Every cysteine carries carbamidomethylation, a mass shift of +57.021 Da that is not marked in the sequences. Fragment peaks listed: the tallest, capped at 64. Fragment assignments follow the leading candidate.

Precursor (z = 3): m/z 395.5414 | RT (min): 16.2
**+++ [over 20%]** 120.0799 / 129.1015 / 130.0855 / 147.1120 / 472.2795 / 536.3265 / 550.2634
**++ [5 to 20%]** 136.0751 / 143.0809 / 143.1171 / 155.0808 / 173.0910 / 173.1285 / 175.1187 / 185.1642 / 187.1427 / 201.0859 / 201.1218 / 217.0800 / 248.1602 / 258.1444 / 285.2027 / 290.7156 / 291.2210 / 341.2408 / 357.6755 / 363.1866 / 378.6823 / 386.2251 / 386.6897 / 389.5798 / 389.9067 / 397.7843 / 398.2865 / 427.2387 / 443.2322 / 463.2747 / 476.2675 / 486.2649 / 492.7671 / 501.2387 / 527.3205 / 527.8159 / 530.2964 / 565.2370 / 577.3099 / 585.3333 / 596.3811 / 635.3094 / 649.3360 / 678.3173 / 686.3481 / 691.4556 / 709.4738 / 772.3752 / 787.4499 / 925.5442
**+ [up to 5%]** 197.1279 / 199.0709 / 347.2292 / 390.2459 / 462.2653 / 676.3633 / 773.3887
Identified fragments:
147.1120 → y1 +K
347.2292 → y3 +SL
635.3094 → y5 +CQ
772.3752 → y6 +H
386.6897 → y6^2+
443.2322 → y7^2+ +I
492.7671 → y8^2+ +V
201.0859 → b2 +AE
129.1015 → y1-H2O
130.0855 → y1-NH3
173.0910 → a2
Top candidate: AEVIHCQSLK
P(correct): 99%
Modifications: only the fixed ones; Calculated monoisotopic mass: 1183.6019 Da; Precursor mass error: +0.4 ppm; Intensity explained: 30%; Protein: DNA repair protein rad-50 (rad-50, O44199); Protein's organism: Caenorhabditis elegans

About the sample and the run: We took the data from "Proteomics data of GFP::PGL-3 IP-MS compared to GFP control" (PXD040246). Sample source (organism): Caenorhabditis elegans. Recorded for this sample: material: embryos; treatment: heat stress (26 °C); extract: GFP-Trap immunoprecipitation. The peptides come from proteins digested with trypsin. Instrument: Orbitrap Exploris 480, HCD.